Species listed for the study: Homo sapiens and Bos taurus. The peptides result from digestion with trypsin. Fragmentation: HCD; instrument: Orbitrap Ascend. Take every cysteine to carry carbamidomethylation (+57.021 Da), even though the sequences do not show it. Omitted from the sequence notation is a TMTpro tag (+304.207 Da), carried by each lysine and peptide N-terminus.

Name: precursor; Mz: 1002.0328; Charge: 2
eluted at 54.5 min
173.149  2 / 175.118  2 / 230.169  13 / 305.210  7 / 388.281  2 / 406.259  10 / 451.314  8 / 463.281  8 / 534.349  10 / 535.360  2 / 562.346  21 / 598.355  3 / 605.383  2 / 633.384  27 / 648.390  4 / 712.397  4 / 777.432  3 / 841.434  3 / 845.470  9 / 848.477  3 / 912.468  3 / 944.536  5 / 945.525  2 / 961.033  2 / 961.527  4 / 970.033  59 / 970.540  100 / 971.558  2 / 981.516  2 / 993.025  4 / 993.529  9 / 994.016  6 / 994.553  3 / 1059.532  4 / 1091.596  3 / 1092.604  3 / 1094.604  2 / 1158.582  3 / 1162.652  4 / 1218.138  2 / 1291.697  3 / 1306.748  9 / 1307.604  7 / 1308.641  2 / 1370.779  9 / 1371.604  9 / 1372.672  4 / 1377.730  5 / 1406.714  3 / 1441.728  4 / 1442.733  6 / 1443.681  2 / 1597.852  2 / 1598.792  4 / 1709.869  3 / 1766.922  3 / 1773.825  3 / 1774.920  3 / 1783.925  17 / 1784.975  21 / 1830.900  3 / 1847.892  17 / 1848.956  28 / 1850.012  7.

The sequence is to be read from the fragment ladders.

For precursor m/z 1002.0328 and charge 2+: neutral mass 2002.051 Da.

y series (read from the C-terminus; start 19.018, water plus a proton):
y1 451.314: +432.296 = K(+304.21)
y2 598.355: +147.041 = M(+15.99)
y3 712.397: +114.042 = N
y4 841.434: +129.037 = E
y5 912.468: +71.034 = A
y6 1059.532: +147.064 = F
y(n) 1441.728: +382.196 = a gap that this step does not resolve
Step from the last y ion to MH+: 561.33 = possibly A + W, after taking off the terminal +304.21 (order not shown)

b ladder, starting at 1.007 for a proton, read from the N-terminus:
b1 406.259: +405.252 = T with the terminal +304.21
b2 463.281: +57.022 = G
b3 562.346: +99.065 = V
b4 633.384: +71.038 = A
b6 845.470: +212.086 = possibly D + P (order not shown)
b7 944.536: +99.066 = V
b8 1091.596: +147.060 = F
b9 1162.652: +71.056 = A
b10 1291.697: +129.045 = E
Remainder from the last b ion to MH+ minus water: 693.35 = a gap that this step does not resolve

These steps get as far as TGVA[212.086]VFAENM[Oxidation]K, leaving the gaps open.

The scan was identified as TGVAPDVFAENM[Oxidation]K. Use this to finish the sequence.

PD accounts for the 212.086 gap (calc. 212.080).
Peptide mass: 2002.069 Da (calculated).

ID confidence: 99%
Marked peaks:
cleaved tag: 305.210
b1: 406.259
y1: 451.314
b2: 463.281
a3: 534.349
b3: 562.346
y2: 598.355
b4: 633.384
y3: 712.397
y4: 841.434
b6: 845.470
y5-CH4SO: 848.477
y5: 912.468
b7: 944.536
prec-CH4SO²⁺: 970.033
prec-CH4SO²⁺ 13C: 970.540
prec-H2O²⁺: 993.025
prec-NH3²⁺: 993.529
y6: 1059.532
b8: 1091.596
b8 13C: 1092.604
y7-CH4SO: 1094.604
b9: 1162.652
b10: 1291.697
y10-CH4SO: 1377.730
y10: 1441.728
y10 13C: 1442.733
y12: 1597.852